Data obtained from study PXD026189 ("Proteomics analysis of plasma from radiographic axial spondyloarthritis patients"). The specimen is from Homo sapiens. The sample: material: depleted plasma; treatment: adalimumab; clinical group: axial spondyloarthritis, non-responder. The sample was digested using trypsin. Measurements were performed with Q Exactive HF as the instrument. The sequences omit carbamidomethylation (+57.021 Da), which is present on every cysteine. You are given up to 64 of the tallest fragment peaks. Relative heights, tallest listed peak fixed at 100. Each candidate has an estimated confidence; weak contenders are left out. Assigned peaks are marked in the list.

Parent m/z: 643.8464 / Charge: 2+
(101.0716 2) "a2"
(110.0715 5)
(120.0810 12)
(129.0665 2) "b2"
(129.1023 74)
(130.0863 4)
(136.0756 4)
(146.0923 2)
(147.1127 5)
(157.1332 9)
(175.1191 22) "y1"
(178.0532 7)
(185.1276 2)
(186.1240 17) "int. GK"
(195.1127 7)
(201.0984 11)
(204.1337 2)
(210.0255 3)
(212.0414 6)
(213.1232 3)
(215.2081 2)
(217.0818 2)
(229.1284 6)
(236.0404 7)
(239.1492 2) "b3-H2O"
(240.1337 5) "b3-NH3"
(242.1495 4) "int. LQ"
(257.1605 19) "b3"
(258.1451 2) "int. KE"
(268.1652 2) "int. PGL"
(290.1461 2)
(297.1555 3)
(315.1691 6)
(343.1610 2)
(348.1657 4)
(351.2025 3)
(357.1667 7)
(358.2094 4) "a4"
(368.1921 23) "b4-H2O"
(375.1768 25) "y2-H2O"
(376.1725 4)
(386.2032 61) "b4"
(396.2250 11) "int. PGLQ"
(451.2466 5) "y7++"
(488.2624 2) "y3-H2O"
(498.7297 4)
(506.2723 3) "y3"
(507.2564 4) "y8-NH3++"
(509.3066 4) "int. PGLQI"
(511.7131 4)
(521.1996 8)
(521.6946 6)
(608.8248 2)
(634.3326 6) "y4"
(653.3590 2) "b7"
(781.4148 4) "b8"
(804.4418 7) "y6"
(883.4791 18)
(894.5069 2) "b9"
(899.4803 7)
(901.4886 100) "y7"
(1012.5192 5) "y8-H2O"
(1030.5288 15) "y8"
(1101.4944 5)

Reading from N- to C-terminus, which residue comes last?
R, that is, arginine.

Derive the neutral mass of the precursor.
Result 1285.678 Da; calc: (m/z − 1.00728) × 2.

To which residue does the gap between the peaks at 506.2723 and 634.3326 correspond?
The distance between the peaks is 128.0603, which fits the residue mass of glutamine (Q), 128.0586.

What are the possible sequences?
* AGKEPGLQIW(+31.99)R | fairly high, 90%

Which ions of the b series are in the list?
b2, b3, b4, b7, b8 and b9.

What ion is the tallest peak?
m/z 901.4886 = y7; the last 7 residues (PGLQIWR), charge 1+.

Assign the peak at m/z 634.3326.
The signal at m/z 634.3326 is annotated y4: the last 4 residues (QIWR), charge 1+.

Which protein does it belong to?
Gelsolin (GSN, P06396), residues 62 to 72 (shared; other genes: 1).